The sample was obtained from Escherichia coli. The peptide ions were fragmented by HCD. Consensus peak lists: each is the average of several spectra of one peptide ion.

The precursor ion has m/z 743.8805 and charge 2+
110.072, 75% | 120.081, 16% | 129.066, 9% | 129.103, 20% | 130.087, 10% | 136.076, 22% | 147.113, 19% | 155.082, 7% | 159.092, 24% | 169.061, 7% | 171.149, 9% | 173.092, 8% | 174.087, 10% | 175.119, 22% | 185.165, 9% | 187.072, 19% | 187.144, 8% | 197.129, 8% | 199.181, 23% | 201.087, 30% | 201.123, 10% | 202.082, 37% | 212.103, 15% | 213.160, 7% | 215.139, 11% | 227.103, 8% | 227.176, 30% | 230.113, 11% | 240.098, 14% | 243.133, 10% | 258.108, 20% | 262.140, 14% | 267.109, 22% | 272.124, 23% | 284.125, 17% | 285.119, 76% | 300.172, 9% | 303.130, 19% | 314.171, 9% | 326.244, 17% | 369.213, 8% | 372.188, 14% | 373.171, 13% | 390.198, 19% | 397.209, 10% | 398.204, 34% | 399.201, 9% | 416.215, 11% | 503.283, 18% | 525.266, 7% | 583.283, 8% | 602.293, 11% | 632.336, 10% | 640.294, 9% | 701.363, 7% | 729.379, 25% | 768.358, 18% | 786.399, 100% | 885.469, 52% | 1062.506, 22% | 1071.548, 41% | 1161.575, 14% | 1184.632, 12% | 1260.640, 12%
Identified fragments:
147.113,y_1
262.140,y_2
390.198,y_3
503.283,y_4
729.379,y_6
786.399,y_7
885.469,y_8
1071.548,y_9
1184.632,y_10
202.082,b_2
303.130,b_3
416.215,b_4
602.293,b_5
701.363,b_6
129.103,y_1-H2O
130.087,y_1-NH3
372.188,y_3-H2O
373.171,y_3-NH3
285.119,b_3-H2O
398.204,b_4-H2O
174.087,a_2
155.082,GP internal
187.144,TL-CO internal
197.129,TL-H2O internal
215.139,TL internal
227.103,PE internal
243.133,EI internal
284.125,GPE internal
300.172,LW internal
397.209,GPEI internal
159.092,Imm-W
399.201,b_4-H2O isotope
Suggested sequence: NSTLWVGPEIQDK
Estimated confidence: confident
PTMs: none | Molecular formula: C66H103N17O22 | Share of listed intensity explained: 56% | Species: Escherichia coli | Order not shown by the fragments: N1-S2, P8-E9